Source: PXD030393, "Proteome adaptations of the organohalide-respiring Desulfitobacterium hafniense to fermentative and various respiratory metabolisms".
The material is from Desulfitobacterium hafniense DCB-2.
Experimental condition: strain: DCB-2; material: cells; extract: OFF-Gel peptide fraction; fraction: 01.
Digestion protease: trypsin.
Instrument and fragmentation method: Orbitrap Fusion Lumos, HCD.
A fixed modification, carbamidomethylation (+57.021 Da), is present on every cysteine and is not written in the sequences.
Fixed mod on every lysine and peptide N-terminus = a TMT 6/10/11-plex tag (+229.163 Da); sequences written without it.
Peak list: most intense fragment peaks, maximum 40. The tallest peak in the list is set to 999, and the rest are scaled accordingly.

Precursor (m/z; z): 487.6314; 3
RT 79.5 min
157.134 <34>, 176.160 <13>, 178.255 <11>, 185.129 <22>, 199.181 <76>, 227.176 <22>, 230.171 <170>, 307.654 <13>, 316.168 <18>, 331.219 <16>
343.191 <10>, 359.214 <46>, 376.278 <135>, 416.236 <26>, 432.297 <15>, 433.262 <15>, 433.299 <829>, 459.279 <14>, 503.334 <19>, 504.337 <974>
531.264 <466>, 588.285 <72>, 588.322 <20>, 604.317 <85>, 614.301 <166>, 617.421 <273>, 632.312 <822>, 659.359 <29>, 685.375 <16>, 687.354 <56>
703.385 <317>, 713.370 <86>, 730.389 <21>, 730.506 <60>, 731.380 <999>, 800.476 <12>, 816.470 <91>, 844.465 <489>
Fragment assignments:
m/z 157.13: int. IA-CO
m/z 185.13: int. IA
m/z 199.18: int. LI-CO
m/z 227.18: int. LI
m/z 230.17: tag ion
m/z 331.22: a1
m/z 359.21: b1
m/z 376.28: y1
m/z 416.24: b2
m/z 433.30: y2
m/z 504.34: y3
m/z 531.26: b3
m/z 604.32: a4
m/z 614.30: b4-H2O
m/z 617.42: y4
m/z 632.31: b4
m/z 703.39: a5
m/z 713.37: b5-H2O
m/z 730.51: y5
m/z 731.38: b5
m/z 816.47: a6
m/z 844.47: b6
Leading candidate: EGDTVLIAGK - 99%
Modified residues: only the fixed ones
Elemental formula: C59[13C]8H115N13[15N]2O20
Share of listed intensity explained: 95%
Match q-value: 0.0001
From protein: UDP-N-acetylmuramoyl-L-alanyl-D-glutamate--2,6-diaminopimelate ligase (murE, B8FT61)
Precursor neutral mass: 1459.872 Da
Residues the ladder does not order: none